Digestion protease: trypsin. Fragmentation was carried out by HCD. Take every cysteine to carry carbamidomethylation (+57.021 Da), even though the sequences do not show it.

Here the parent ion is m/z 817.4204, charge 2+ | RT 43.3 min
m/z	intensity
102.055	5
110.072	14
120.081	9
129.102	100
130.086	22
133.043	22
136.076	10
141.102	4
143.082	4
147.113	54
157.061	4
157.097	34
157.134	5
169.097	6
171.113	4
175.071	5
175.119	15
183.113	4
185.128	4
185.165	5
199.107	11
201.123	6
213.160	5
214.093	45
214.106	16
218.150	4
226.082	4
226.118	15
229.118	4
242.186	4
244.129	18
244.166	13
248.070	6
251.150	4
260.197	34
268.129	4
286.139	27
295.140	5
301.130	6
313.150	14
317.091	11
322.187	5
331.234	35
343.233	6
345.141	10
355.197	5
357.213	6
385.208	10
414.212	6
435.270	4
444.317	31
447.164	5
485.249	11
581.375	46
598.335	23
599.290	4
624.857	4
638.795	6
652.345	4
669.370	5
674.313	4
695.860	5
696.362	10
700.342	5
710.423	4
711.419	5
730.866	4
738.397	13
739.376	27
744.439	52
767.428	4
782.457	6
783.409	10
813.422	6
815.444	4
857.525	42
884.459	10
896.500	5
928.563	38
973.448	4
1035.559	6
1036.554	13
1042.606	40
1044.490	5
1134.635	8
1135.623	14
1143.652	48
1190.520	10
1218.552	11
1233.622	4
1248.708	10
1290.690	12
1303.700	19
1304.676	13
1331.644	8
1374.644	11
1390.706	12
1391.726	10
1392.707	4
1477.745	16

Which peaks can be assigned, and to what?
y1 (147.113), y2 (260.197), y3 (331.234), y4 (444.317), y5 (581.375), y6 (744.439), y7 (857.525), y8 (928.563), y9 (1042.606), y10 (1143.652), y11++ (652.345), y12 (1390.706), y12++ (695.860), y13 (1477.745), y13++ (739.376), b2 (157.097), b3 (244.129), b11 (1190.520), b13 (1374.644), y1-NH3 (130.086), y2-H2O (242.186), y13-NH3++ (730.866), b3-H2O (226.118), b4-H2O (313.150), a2 (129.102), int(SS-H2O) (157.061), int(AL-CO) (157.134), int(SS) (175.071), int(AL) (185.128), int(SC) (248.070), int(HL) (251.150), int(YH) (301.130), int(HLA) (322.187), int(LYH) (414.212), int(HLAI) (435.270), int(CTNA) (447.164), int(ALYH) (485.249), Imm-H (110.072), Imm-C(cam) (133.043), Imm-Y (136.076)

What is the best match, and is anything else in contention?
GVSSCTNALYHLAIK (confidence 99%)

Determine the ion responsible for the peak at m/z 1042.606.
At m/z 1042.606 the ion is y9, which denotes the last 9 residues (NALYHLAIK), charge 1+.

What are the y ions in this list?
y1, y2, y3, y4, y5, y6, y7, y8, y9, y10, y11, y12 and y13.

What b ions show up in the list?
b2, b3, b11 and b13.

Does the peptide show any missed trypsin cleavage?
Zero missed sites.